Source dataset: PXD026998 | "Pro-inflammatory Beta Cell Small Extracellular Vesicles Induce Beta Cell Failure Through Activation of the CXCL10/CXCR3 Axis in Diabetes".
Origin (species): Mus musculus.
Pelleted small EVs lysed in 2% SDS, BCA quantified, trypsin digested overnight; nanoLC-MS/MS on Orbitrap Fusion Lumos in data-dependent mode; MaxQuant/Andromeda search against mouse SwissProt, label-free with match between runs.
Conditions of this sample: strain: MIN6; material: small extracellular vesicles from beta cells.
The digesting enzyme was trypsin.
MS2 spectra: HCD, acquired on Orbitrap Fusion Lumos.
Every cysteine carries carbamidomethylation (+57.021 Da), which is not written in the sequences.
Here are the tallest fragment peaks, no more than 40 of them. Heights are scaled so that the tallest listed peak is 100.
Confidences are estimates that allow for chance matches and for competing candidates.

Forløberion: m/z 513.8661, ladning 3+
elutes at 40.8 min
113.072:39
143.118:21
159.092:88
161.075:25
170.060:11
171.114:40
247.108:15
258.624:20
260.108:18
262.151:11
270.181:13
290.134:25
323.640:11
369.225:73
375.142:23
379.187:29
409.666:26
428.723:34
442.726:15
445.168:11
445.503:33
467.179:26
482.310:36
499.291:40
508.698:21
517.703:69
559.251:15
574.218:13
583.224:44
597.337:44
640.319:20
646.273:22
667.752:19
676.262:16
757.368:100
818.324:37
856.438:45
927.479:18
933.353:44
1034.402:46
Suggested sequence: GMWMTDGDSCHSR
Estimated confidence: very strong
PTMs: only the fixed ones
Molecular formula: C60H90N20O22S3
Theoretical neutral mass: 1538.5701 Da
Intensity explained: 42%
Bonds covered: 8 of 12
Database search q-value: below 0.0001
Observed mass: 1538.576 Da
Order not fixed by the main ion series: G1-M2, G7-D8, C10-H11, S12-R13
Marked peaks:
  262.15 y2
  559.25 y4
  646.27 y5
  323.64 y5^2+
  818.32 y7
  409.67 y7^2+
  933.35 y8
  467.18 y8^2+
  1034.40 y9
  517.70 y9^2+
  583.22 y10^2+
  676.26 y11^2+
  508.70 y9-H2O^2+
  574.22 y10-H2O^2+
  667.75 y11-NH3^2+
  161.08 a2
  159.09 imm. W